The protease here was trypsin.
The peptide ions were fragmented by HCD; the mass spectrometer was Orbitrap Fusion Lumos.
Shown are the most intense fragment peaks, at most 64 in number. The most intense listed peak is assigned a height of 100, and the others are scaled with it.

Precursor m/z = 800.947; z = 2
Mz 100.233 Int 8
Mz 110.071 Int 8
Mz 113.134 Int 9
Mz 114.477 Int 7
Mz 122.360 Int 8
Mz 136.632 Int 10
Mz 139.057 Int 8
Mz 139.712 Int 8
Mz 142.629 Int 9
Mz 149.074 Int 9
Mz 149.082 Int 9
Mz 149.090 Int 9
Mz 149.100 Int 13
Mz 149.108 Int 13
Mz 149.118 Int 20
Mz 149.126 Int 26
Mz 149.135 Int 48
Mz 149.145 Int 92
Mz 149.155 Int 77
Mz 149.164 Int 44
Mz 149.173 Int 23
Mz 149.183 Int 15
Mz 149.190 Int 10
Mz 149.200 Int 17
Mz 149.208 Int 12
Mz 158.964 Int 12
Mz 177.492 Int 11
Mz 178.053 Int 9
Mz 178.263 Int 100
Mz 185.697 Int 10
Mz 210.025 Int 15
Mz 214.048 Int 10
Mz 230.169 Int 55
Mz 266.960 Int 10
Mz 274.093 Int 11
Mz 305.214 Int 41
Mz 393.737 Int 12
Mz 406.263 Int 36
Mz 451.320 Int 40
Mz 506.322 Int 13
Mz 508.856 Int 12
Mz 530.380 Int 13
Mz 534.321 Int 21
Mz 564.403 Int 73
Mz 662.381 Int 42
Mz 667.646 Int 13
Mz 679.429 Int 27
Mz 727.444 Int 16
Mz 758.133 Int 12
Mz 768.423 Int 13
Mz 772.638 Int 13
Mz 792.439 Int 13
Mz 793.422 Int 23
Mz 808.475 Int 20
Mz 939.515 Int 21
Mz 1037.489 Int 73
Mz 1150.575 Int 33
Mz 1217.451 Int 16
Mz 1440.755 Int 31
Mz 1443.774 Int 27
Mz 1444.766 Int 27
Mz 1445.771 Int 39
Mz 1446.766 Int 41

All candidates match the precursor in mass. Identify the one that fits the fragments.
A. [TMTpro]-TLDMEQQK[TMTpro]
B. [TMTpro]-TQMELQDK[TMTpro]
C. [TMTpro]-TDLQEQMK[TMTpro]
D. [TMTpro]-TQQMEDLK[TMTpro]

Best fit: D
How many b and y ions match? 3 for A, 4 for B, 3 for C and 11 for D.

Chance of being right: 99%
Interpreted peaks: y(1) at 451.32, y(2) at 564.40, y(3) at 679.43, y(4) at 808.48, y(5) at 939.52, b(1) at 406.26, b(2) at 534.32, b(3) at 662.38, b(4) at 793.42, b(6) at 1037.49, b(7) at 1150.58, a(2) at 506.32, p-17(2+) at 792.44, intact tag at 305.21